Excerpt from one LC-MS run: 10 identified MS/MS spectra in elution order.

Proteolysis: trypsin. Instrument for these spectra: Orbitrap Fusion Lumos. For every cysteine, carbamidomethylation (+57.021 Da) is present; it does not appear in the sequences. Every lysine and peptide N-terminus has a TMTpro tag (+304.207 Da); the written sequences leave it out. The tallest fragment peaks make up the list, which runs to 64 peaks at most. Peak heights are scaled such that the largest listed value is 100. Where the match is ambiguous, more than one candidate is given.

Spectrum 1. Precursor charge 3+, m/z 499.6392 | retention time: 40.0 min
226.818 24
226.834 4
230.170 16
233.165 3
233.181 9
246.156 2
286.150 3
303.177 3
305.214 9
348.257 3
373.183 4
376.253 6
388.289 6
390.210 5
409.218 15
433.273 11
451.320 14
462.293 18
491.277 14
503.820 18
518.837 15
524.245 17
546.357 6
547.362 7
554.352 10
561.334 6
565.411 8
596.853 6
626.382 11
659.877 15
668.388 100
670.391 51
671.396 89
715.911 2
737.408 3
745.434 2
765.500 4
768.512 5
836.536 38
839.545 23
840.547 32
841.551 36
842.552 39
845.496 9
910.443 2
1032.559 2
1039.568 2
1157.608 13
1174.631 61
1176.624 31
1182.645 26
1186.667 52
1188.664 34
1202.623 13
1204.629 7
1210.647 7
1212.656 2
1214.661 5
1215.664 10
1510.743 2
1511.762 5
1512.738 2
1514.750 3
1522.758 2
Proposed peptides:
- ADKLASGAR	highly likely
Precursor mass error: -0.7 ppm; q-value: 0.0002
What each peak is: [(246.16, "y2"), (286.15, "y3-NH3"), (303.18, "y3"), (305.21, "intact tag"), (348.26, "a1"), (373.18, "y4-NH3"), (376.25, "b1"), (390.21, "y4"), (462.29, "b3 2+"), (491.28, "b2"), (503.82, "y7 2+"), (518.84, "b4 2+"), (554.35, "b5 2+"), (561.33, "y8 2+"), (626.38, "b7 2+")]

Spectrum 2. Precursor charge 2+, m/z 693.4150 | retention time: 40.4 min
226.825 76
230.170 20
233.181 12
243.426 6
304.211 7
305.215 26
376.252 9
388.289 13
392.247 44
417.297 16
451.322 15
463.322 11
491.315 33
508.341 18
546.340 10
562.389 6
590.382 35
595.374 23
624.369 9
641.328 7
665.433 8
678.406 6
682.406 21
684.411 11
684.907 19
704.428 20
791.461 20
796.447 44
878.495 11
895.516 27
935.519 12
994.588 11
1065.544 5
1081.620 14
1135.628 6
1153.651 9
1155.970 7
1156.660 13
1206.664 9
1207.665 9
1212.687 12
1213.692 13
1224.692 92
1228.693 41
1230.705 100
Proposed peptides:
- SVVNSSGK	almost certain
Precursor mass error: -1.2 ppm; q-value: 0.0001
What each peak is: [(305.22, "intact tag"), (392.25, "b1"), (451.32, "y1"), (463.32, "a2"), (491.32, "b2"), (508.34, "y2"), (562.39, "a3"), (590.38, "b3"), (595.37, "y3"), (682.41, "y4"), (684.41, "precursor-H2O 2+"), (684.91, "precursor-NH3 2+"), (704.43, "b4"), (791.46, "b5"), (796.45, "y5"), (878.50, "b6"), (895.52, "y6"), (935.52, "b7"), (994.59, "y7")]

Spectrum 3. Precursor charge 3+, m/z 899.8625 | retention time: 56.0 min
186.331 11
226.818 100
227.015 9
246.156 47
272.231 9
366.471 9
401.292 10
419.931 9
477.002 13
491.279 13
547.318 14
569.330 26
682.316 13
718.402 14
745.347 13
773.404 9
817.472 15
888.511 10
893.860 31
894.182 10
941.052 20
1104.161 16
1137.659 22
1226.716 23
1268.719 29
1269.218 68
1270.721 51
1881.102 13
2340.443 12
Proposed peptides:
- ADLNVPVKDGKVTSDAR	highly likely
Precursor mass error: +0.5 ppm; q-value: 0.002
What each peak is: [(246.16, "y2"), (491.28, "b2"), (569.33, "y8 2+"), (718.40, "b4"), (817.47, "b5"), (893.86, "precursor-H2O 3+"), (894.18, "precursor-NH3 3+"), (941.05, "y12 2+"), (1104.16, "y15 2+"), (1137.66, "y8"), (1226.72, "b15 2+"), (1881.10, "y12")]

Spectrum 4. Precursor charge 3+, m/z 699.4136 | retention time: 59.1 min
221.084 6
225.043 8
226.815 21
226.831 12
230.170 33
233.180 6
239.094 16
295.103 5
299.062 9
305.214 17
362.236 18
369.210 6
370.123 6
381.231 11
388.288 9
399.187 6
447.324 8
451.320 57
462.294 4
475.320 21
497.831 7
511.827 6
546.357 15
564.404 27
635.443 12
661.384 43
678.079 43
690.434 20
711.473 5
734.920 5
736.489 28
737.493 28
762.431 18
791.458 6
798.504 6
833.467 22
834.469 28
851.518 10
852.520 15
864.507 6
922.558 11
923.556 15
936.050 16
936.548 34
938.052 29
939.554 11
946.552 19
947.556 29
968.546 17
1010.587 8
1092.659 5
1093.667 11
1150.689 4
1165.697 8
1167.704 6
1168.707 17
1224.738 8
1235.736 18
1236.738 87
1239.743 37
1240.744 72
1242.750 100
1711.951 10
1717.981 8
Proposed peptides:
- GKEVM(ox)ESFIK	highly likely
Precursor mass error: +1.0 ppm; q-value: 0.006
What each peak is: [(305.21, "intact tag"), (362.24, "b1"), (451.32, "y1"), (462.29, "b3 2+"), (511.83, "b4 2+"), (564.40, "y2"), (678.08, "precursor-CH4SO 3+"), (711.47, "y3"), (798.50, "y4"), (1010.59, "y6-CH4SO"), (1717.98, "y9-NH3")]
Probably co-isolated: GLADTALK, 2+, precursor 698.94. Ions: b2 475.32, b3 546.36, y3 635.44, b4 661.38, y4 736.49, b5 762.43, b6 833.47, y5 851.52, y6 922.56, b7 946.55

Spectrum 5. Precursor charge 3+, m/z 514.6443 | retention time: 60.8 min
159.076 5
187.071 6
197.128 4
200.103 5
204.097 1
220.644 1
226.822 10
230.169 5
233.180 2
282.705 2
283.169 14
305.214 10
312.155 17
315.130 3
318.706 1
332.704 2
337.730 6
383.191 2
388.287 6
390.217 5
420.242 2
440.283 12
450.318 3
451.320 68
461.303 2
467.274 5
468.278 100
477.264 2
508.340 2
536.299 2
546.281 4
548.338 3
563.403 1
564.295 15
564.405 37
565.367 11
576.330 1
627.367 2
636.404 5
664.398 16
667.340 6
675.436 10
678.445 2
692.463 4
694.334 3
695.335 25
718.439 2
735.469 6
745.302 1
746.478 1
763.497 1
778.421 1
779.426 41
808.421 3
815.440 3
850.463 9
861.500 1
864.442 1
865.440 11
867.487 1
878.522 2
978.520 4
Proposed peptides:
- YPVDAQLK	almost certain
Precursor mass error: +0.0 ppm; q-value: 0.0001
What each peak is: [(159.08, "int DA-CO"), (187.07, "int DA"), (197.13, "int PV"), (200.10, "int AQ"), (282.71, "y2 2+"), (305.21, "intact tag"), (312.16, "int PVD"), (315.13, "int DAQ"), (383.19, "int PVDA"), (440.28, "a1"), (451.32, "y1"), (468.28, "b1"), (564.41, "y2"), (636.40, "a3"), (664.40, "b3"), (675.44, "y3-NH3"), (692.46, "y3"), (746.48, "y4-NH3"), (763.50, "y4"), (779.43, "b4"), (850.46, "b5"), (861.50, "y5-NH3"), (878.52, "y5"), (978.52, "b6")]
Probably co-isolated: DGSMIGLNK, 3+, precursor 514.96. Ions: b2 477.26, b3 564.30, y2 565.37, y3 678.45, b4 695.34, y4 735.47, b5 808.42, b6 865.44

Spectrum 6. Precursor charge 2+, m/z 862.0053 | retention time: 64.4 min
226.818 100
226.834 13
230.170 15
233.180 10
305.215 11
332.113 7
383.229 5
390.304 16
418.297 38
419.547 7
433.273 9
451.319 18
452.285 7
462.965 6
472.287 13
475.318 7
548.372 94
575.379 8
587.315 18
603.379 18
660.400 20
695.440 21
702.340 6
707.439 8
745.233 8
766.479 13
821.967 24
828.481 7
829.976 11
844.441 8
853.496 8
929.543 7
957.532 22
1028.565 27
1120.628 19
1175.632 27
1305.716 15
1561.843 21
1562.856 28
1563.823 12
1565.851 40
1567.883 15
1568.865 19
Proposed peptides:
- IGQGPAEAFPK	almost certain
Precursor mass error: -0.1 ppm; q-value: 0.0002
What each peak is: [(305.22, "intact tag"), (390.30, "a1"), (418.30, "b1"), (451.32, "y1"), (475.32, "b2"), (548.37, "y2"), (575.38, "a3"), (603.38, "b3"), (660.40, "b4"), (695.44, "y3"), (766.48, "y4"), (828.48, "b6"), (853.50, "precursor-NH3 2+"), (957.53, "b7"), (1028.57, "b8"), (1120.63, "y8"), (1175.63, "b9"), (1305.72, "y10")]

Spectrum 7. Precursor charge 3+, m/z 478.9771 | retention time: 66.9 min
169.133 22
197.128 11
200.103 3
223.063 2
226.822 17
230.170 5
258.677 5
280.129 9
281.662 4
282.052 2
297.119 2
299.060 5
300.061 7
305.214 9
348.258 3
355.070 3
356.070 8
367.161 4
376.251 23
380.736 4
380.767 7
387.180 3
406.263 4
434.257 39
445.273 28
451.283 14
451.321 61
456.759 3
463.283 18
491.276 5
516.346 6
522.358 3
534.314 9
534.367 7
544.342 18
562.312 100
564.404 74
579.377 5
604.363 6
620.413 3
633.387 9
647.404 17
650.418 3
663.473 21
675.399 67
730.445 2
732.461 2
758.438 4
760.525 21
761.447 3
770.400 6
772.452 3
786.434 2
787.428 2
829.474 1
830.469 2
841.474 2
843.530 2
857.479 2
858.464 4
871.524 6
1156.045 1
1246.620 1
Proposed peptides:
- EQLPVLK	almost certain
Precursor mass error: -0.6 ppm; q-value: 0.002
What each peak is: [(169.13, "int PV-CO"), (197.13, "int PV"), (305.21, "intact tag"), (380.77, "y4 2+"), (406.26, "a1"), (434.26, "b1"), (451.32, "y1"), (562.31, "b2"), (564.40, "y2"), (647.40, "a3"), (663.47, "y3"), (675.40, "b3"), (760.53, "y4"), (772.45, "b4"), (843.53, "a5"), (871.52, "b5")]

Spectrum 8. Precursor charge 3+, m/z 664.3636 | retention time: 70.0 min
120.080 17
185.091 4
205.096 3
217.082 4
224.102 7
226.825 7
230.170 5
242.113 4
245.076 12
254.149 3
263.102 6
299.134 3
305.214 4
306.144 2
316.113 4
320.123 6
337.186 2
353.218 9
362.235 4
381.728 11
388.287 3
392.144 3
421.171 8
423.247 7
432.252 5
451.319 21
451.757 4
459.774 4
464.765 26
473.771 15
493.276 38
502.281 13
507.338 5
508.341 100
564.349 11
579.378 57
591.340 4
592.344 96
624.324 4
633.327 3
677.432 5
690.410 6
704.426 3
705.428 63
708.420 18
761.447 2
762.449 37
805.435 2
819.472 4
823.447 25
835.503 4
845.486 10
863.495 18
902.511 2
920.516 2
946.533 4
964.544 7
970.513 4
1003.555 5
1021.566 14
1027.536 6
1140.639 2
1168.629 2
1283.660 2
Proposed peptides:
- GMVIGTTGFDEAGK	almost certain
Precursor mass error: -0.0 ppm; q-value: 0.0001
What each peak is: [(120.08, "Imm-F"), (205.10, "int GF"), (217.08, "int DE-CO"), (245.08, "int DE"), (263.10, "int FD"), (305.21, "intact tag"), (306.14, "int TGF"), (316.11, "int DEA"), (320.12, "int GFD"), (362.24, "b1"), (392.14, "int FDE"), (421.17, "int TGFD"), (451.32, "y1"), (493.28, "b2"), (508.34, "y2"), (564.35, "a3"), (579.38, "y3"), (592.34, "b3"), (677.43, "a4"), (690.41, "y4-H2O"), (705.43, "b4"), (708.42, "y4"), (762.45, "b5"), (805.44, "y5-H2O"), (823.45, "y5"), (835.50, "a6"), (845.49, "b6-H2O"), (863.50, "b6"), (946.53, "b7-H2O"), (964.54, "b7"), (970.51, "y6"), (1003.56, "b8-H2O"), (1021.57, "b8"), (1027.54, "y7"), (1140.64, "a9"), (1168.63, "b9"), (1283.66, "b10")]

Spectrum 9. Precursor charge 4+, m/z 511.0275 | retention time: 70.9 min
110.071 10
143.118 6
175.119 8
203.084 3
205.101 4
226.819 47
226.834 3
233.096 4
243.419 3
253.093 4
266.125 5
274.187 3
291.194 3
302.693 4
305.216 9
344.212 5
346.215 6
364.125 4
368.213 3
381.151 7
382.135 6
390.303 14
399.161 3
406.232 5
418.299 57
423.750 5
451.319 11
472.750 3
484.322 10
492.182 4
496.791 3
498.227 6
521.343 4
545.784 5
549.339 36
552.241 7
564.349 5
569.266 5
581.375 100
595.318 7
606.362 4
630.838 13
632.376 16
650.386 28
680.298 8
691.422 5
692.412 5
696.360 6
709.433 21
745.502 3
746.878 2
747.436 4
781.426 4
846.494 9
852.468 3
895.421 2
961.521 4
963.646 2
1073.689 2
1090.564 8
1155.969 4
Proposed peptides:
- IMTMAVEDHQPPLVR	almost certain
Precursor mass error: -0.6 ppm; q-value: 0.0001
What each peak is: [(110.07, "Imm-H"), (175.12, "y1"), (203.08, "int MA"), (205.10, "int MT-CO"), (233.10, "int MT"), (253.09, "int DH"), (266.13, "int HQ"), (274.19, "y2"), (291.19, "y5 2+"), (305.22, "intact tag"), (364.13, "int EDH-H2O"), (381.15, "int DHQ"), (382.14, "int EDH"), (390.30, "a1"), (418.30, "b1"), (423.75, "y7 2+"), (472.75, "y8-NH3 2+"), (484.32, "y4"), (521.34, "a2"), (545.78, "y9 2+"), (549.34, "b2"), (564.35, "y5-NH3"), (581.38, "y5"), (595.32, "y10 2+"), (630.84, "y11 2+"), (632.38, "b3-H2O"), (650.39, "b3"), (692.41, "y6-NH3"), (696.36, "y12 2+"), (709.43, "y6"), (746.88, "y13 2+"), (781.43, "b4"), (846.49, "y7"), (852.47, "b5"), (961.52, "y8"), (1090.56, "y9")]

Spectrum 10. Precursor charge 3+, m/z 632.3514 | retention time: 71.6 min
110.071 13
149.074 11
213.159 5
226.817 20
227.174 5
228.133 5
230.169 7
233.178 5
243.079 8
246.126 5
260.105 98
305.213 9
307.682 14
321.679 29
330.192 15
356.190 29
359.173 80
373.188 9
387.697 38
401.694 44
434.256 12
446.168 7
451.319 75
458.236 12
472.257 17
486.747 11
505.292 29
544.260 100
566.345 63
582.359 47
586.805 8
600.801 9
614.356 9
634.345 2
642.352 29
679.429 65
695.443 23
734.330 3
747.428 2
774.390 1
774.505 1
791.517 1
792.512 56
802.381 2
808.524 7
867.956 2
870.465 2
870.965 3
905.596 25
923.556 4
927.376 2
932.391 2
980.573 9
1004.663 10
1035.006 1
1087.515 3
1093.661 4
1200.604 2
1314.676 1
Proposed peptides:
- EAHCLGDLLMK	almost certain
Precursor mass error: +1.2 ppm; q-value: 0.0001
What each peak is: [(110.07, "Imm-H"), (227.17, "int LL"), (305.21, "intact tag"), (321.68, "b3 2+"), (401.69, "b4 2+"), (434.26, "b1"), (446.17, "int CLGD"), (451.32, "y1"), (458.24, "b5 2+"), (486.75, "b6 2+"), (505.29, "b2"), (544.26, "b7 2+"), (582.36, "y2"), (600.80, "b8 2+"), (614.36, "a3"), (642.35, "b3"), (695.44, "y3"), (774.39, "a4"), (802.38, "b4"), (808.52, "y4"), (923.56, "y5"), (980.57, "y6"), (1087.52, "b7"), (1093.66, "y7"), (1200.60, "b8")]